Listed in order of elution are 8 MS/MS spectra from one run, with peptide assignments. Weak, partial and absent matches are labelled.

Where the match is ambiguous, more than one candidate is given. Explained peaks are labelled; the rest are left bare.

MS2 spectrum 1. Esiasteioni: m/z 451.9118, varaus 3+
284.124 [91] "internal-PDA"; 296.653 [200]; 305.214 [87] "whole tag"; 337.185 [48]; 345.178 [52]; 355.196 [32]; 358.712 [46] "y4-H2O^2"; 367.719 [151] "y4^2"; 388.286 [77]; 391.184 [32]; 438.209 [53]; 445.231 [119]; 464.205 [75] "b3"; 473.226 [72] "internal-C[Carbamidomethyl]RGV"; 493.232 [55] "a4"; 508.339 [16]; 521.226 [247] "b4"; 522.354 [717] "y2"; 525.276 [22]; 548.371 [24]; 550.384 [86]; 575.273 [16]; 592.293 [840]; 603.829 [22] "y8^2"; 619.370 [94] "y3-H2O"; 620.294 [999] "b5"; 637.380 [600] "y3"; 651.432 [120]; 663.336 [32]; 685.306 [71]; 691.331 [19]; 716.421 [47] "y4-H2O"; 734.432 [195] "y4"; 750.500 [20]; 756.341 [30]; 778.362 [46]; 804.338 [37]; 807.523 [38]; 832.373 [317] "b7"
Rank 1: FC[Carbamidomethyl]RGVPDAK[TMTpro]
Probability correct: 0.99
Chemical formula: C53[13C]7H97N15[15N]2O16S
Stretches of unproven order: C2-R3, A8-K9

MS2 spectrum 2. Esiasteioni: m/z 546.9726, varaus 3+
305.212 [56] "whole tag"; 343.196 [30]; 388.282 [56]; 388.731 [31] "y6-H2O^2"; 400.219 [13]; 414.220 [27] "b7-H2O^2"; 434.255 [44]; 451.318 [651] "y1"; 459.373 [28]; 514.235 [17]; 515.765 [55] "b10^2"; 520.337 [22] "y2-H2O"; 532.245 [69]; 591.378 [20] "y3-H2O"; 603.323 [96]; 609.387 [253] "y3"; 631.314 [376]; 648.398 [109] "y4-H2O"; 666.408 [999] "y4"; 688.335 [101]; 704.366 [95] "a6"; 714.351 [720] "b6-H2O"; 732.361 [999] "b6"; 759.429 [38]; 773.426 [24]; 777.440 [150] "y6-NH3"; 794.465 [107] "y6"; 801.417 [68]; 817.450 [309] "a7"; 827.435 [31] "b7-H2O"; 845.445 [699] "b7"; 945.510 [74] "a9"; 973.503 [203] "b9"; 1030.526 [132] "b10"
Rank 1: EEGLFRIGAGASK[TMTpro]
Probability correct: 0.80
Could also be: something else (prob. 0.20)

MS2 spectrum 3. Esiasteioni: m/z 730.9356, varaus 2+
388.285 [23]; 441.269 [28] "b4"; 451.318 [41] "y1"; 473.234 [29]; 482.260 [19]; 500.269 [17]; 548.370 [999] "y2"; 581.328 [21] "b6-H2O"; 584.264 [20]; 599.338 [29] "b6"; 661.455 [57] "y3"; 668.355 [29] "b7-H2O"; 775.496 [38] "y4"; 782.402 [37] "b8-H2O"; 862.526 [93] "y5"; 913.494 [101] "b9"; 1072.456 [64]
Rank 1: VIVESASNIPK[TMTpro]
Probability correct: 0.99
Chemical formula: C59[13C]7H114N14[15N]2O20
Taxon: Homo sapiens
Stretches of unproven order: V1-E4, S5-A6

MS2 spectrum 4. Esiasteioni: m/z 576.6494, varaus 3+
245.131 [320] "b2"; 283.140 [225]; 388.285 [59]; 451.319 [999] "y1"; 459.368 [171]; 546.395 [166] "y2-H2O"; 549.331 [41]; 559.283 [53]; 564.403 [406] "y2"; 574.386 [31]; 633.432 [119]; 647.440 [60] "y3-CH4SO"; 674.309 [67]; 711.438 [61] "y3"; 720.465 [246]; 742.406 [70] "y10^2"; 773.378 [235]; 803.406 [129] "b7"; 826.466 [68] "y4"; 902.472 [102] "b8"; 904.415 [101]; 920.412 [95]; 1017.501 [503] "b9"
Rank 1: IMVSRSEVDM[Oxidation]LK[TMTpro]
Probability correct: 0.99
Chemical formula: C67[13C]7H131N17[15N]2O23S2
Stretches of unproven order: I1-M2, V3-E7

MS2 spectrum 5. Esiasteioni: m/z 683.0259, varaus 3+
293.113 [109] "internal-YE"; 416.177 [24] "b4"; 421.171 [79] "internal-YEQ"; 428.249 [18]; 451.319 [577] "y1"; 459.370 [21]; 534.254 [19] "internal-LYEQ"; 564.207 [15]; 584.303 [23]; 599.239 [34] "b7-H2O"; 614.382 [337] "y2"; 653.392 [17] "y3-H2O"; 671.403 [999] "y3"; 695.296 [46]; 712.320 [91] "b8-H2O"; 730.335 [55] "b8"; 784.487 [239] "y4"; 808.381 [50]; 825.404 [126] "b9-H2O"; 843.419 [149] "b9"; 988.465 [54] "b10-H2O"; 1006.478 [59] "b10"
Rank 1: TANEGGSLLYEQLGYK[TMTpro]
Probability correct: 0.99
Chemical formula: C85[13C]7H144N20[15N]2O30
Taxon: Homo sapiens
Stretches of unproven order: T1-E4, G5-L8, E11-Q12

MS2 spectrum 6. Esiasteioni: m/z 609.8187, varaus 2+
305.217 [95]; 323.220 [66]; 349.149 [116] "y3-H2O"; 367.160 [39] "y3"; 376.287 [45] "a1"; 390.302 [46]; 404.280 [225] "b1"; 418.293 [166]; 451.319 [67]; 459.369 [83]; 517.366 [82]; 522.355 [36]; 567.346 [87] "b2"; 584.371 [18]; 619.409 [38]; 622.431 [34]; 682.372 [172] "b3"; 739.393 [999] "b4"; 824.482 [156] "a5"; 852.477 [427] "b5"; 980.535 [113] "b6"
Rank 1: [TMTpro]-VYN[Deamidated]GLQGY
Probability correct: 0.99
Chemical formula: C50[13C]7H84N10[15N]2O17
Taxon: Homo sapiens
Stretches of unproven order: G7-Y8

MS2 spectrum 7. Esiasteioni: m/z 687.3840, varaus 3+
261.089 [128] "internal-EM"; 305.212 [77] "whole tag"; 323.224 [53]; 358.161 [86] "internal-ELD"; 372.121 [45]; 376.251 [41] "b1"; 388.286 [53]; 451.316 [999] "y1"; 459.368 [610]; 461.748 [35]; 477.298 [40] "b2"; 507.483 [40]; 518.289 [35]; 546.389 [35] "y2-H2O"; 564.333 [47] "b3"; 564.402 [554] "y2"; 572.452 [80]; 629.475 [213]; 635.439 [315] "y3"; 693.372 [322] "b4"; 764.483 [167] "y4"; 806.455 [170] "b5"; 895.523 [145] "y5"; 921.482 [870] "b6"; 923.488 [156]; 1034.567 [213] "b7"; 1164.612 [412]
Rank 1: [TMTpro]-ATSELDLEMEALK[TMTpro] isolated at M+2
Probability correct: 0.99
Chemical formula: C77[13C]14H154N16[15N]4O30S
Taxon: Homo sapiens
Stretches of unproven order: none

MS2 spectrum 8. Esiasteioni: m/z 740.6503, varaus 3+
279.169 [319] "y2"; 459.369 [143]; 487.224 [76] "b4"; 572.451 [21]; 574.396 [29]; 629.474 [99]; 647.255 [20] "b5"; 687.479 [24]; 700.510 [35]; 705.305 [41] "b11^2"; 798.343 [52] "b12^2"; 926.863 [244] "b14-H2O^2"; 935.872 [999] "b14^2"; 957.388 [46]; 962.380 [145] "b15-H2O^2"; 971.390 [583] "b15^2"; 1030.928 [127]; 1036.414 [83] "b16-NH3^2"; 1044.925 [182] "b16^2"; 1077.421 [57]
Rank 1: QSRDC[Carbamidomethyl]FGC[Carbamidomethyl]LREWC[Carbamidomethyl]DAFL
Probability correct: 0.90
Chemical formula: C94H138N28O29S3
Taxon: Homo sapiens
Stretches of unproven order: Q1-D4, F6-E11, C13-D14

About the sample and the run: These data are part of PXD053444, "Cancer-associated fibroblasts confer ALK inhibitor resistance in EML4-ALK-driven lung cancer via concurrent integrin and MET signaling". Organism: Homo sapiens. Sample details: run type: fraction series; extract: whole proteome (no phospho-enrichment); tmt channels: vehicle (DMSO) or ALK inhibitor (AL1), monoculture or coculture with fibroblasts, 4 replicates each; fraction: 10. The peptides result from digestion with trypsin. Instrument: Q Exactive.